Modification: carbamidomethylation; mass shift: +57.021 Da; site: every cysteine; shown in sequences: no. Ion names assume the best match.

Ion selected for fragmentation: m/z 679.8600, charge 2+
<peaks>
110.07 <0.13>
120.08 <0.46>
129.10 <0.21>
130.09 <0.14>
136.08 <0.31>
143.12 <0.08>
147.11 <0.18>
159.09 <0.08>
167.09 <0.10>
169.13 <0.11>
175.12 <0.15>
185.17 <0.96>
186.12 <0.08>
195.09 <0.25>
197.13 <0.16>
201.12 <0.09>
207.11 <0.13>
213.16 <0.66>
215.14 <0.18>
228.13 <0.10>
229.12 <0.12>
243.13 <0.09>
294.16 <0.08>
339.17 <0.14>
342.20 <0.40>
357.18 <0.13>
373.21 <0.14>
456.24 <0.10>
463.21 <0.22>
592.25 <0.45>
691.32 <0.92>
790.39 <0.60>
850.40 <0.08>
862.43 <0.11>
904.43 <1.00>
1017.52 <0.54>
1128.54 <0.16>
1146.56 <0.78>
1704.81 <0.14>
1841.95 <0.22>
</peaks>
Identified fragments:
175.12 → y1
463.21 → y3
592.25 → y4
691.32 → y5
790.39 → y6
904.43 → y7
1017.52 → y8
1146.56 → y9
213.16 → b2
342.20 → b3
185.17 → a2
201.12 → int VE-CO
215.14 → int EL-CO
228.13 → int LN
229.12 → int VE
243.13 → int EL
339.17 → int ELN-H2O
357.18 → int ELN
456.24 → int VELN
Best candidate: LVELNVVEQCR (0.99)
Calculated monoisotopic mass: 1357.7024 Da; Precursor mass error: +2.3 ppm; Backbone bonds with an ion: 8 of 10

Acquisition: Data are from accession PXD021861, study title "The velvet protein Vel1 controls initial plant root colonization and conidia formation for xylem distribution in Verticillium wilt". The biological material was derived from Verticillium dahliae JR2. The sample: strain: JR2; material: mycelium; medium: potato dextrose medium; time: 72 h growth; extract: GFP-Trap affinity pull-down. Proteins were proteolysed with trypsin. The measurements were made on Q Exactive HF. Note that fragments of known charge are reported as if singly charged.